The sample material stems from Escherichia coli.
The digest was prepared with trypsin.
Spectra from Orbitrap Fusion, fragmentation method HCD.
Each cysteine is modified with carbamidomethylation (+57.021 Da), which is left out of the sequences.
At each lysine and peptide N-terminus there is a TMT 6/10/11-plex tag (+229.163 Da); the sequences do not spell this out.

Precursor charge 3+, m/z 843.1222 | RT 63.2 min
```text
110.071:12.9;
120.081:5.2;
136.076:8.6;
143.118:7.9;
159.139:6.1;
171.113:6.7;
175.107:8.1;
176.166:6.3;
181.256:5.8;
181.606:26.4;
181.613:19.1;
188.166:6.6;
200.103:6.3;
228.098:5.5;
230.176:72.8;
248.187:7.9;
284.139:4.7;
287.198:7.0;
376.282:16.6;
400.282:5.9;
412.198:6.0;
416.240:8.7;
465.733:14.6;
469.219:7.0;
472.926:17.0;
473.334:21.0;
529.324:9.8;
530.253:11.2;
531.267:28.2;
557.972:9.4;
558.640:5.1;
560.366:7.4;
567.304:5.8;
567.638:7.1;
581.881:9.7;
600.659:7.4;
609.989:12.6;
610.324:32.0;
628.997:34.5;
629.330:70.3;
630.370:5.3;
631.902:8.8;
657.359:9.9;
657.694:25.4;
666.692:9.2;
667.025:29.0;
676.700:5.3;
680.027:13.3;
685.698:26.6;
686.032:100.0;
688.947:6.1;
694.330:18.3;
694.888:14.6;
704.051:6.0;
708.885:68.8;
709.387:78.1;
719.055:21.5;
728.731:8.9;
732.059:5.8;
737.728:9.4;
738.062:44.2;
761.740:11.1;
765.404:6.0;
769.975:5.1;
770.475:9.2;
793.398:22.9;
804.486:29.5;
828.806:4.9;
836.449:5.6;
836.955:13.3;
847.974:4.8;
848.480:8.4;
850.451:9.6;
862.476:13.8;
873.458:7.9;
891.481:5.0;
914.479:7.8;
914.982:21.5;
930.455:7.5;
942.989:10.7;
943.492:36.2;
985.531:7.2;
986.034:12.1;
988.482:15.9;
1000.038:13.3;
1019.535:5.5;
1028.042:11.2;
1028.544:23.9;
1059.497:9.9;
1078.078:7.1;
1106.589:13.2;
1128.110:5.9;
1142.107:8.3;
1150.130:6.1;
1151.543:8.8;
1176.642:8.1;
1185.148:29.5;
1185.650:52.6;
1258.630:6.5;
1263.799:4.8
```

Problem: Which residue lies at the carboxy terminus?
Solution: G (glycine).

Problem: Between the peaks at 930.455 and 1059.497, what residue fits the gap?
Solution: Spacing 129.042 -> glutamate (E), residue mass 129.043.

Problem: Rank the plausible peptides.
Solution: {"ADDYVHEKPWQGIGVGAAVG": "confident"}

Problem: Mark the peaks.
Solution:
ion	m/z
Imm-H	110.071
Imm-Y	136.076
y(2)	175.107
b(2)	416.240
b(6)^2+	465.733
b(7)^2+	530.253
b(3)	531.267
b(4)	694.330
b(8)^2+	708.885
b(8)^2+ iso1	709.387
a(5)	765.404
b(5)	793.398
b(10)^2+	850.451
b(11)^2+	914.479
b(6)	930.455
b(12)^2+	942.989
b(14)-NH3^2+	1019.535
b(14)^2+	1028.042
b(14)^2+ iso1	1028.544
b(7)	1059.497